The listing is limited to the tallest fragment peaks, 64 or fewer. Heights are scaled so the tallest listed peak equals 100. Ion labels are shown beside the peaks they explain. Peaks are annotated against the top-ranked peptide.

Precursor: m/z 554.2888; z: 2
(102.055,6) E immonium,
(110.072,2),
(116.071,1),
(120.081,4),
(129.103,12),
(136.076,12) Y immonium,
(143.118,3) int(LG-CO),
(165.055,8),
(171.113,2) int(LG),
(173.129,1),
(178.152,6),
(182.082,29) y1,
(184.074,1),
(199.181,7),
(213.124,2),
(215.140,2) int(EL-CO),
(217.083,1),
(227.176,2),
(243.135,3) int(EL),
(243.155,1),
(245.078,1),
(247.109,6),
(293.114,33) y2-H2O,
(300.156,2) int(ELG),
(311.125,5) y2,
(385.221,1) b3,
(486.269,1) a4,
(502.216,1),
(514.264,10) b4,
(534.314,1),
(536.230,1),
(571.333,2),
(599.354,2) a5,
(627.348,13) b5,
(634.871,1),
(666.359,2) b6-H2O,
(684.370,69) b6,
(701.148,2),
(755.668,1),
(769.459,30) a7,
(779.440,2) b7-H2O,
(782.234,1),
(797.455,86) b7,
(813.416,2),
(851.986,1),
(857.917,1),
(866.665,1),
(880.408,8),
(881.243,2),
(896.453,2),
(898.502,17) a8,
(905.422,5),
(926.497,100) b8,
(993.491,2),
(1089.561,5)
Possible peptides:
* REVELGLEY	98%
PTMs: none
Error: +2.0 ppm
Share of listed intensity explained: 82%
Cleavages seen: 6 of 8
From protein: Protein chibby homolog 1 (CBY1, Q9Y3M2)
Location: 32-40

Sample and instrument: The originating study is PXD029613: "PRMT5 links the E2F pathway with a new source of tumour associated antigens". Taxonomy: Homo sapiens. Prep note: protease digestion skipped. The experiment used Orbitrap Fusion Lumos as its mass spectrometer.